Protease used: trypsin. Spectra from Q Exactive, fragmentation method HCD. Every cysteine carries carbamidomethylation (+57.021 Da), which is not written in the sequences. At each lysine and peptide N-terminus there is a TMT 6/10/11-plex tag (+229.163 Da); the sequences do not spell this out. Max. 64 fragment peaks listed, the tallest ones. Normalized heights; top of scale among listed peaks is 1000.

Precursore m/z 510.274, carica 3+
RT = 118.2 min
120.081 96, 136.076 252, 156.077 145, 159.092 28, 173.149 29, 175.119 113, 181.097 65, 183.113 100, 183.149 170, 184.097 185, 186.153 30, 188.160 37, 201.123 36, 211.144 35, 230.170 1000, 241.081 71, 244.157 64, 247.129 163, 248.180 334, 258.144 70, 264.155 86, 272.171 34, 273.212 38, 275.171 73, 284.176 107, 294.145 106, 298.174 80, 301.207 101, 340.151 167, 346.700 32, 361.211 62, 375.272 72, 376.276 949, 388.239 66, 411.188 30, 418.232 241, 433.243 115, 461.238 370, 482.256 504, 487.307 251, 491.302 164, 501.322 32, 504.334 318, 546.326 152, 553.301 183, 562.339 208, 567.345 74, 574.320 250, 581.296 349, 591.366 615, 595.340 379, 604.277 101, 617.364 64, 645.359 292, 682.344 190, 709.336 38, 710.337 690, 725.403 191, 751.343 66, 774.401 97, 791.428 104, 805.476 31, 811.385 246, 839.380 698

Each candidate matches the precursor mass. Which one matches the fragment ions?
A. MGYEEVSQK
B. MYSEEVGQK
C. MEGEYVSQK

It's A: MGYEEVSQK. Count the b and y ions that match: 8 for A, 3 for B and 5 for C.

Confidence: 99%
Matched peaks:
230.170: cleaved tag
376.276: y(1)
839.380: b(5)
710.337: b(4)
591.366: y(3)
581.296: b(3)
504.334: y(2)
136.076: Y immonium
487.307: y(2)-NH3
811.385: a(5)
418.232: b(2)
682.344: a(4)
553.301: a(3)
244.157: y(2)-NH3²⁺
361.211: b(1)